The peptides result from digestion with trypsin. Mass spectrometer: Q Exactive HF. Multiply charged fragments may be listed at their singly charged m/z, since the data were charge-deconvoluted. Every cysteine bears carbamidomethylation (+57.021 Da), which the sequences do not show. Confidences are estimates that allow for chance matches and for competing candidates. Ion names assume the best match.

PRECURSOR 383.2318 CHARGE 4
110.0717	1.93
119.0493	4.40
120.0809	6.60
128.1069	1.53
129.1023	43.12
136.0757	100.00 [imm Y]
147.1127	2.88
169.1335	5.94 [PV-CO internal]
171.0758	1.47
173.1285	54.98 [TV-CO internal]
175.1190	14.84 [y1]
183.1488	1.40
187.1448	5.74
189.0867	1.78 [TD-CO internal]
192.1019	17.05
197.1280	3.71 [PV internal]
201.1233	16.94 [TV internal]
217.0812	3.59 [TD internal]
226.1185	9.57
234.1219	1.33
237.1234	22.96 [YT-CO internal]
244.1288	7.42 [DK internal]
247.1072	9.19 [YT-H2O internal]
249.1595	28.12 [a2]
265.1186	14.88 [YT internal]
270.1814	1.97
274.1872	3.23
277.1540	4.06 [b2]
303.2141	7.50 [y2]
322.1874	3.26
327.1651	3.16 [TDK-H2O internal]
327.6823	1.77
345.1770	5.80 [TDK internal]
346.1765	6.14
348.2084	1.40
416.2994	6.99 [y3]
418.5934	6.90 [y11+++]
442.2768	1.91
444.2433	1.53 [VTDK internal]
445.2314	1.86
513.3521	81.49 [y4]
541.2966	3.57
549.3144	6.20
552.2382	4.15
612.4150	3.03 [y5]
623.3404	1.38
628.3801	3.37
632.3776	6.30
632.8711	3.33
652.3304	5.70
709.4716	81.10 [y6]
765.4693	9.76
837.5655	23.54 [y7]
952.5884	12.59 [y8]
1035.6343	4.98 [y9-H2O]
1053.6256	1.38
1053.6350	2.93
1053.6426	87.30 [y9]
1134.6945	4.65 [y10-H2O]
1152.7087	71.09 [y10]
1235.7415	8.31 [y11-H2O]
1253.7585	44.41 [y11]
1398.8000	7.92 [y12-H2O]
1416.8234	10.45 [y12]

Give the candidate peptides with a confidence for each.
LYTVTDKPVPIKR
Estimated confidence: 99%

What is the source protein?
Acetyl-CoA carboxylase 1 (ACC1, Q38970), residues 1292 to 1304; number of other genes with the same peptide: 3.

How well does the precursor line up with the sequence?
Since the calculated m/z is 383.2317, the error works out to +0.2 ppm.